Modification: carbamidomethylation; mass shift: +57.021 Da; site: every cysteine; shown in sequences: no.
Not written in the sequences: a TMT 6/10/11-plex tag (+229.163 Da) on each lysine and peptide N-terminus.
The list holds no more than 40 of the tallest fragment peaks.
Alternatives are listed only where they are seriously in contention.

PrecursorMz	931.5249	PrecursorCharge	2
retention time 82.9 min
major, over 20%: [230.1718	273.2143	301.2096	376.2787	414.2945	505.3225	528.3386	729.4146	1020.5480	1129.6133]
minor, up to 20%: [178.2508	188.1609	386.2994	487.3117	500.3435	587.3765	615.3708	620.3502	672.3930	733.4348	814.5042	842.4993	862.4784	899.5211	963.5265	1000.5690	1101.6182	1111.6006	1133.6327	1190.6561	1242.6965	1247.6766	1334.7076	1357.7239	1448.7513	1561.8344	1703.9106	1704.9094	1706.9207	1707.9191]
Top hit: ALNSGGLGTEIDEK
Certainty: secure
Alternatives: n/a
Molecular formula: C74[13C]8H138N18[15N]2O28 | Calculated mass: 1861.0199 Da | Mass error: +8.3 ppm | Matched intensity: 93% | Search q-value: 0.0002 | Neutral mass: 1861.035 Da | Residues the ladder does not order: none
Ion assignments: 230.17 = whole tag; 505.32 = y2; 301.21 = b1; 528.34 = b3; 729.41 = b6; 376.28 = y1; 273.21 = a1; 414.29 = b2; 1020.55 = y7; 1129.61 = b10; 620.35 = y3; 814.50 = a7; 1357.72 = b12; 842.50 = b7; 733.43 = y4; 615.37 = b4; 672.39 = b5; 899.52 = b8; 386.30 = a2; 1247.68 = y10; 1334.71 = y11; 1000.57 = b9; 587.38 = a4; 862.48 = y5; 1190.66 = y9; 1448.75 = y12; 963.53 = y6; 1101.62 = a10; 500.34 = a3; 487.31 = y2-H2O; 1242.70 = b11; 1111.60 = b10-H2O; 1133.63 = y8; 1561.83 = y13

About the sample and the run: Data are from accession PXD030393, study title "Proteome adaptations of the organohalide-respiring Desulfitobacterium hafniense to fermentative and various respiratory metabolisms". Source organism: Desulfitobacterium hafniense DCB-2. Sample details: strain: DCB-2; material: cells; extract: OFF-Gel peptide fraction; fraction: 01. Proteolysis was carried out with trypsin. Instrument: Orbitrap Fusion Lumos (fragmentation by HCD).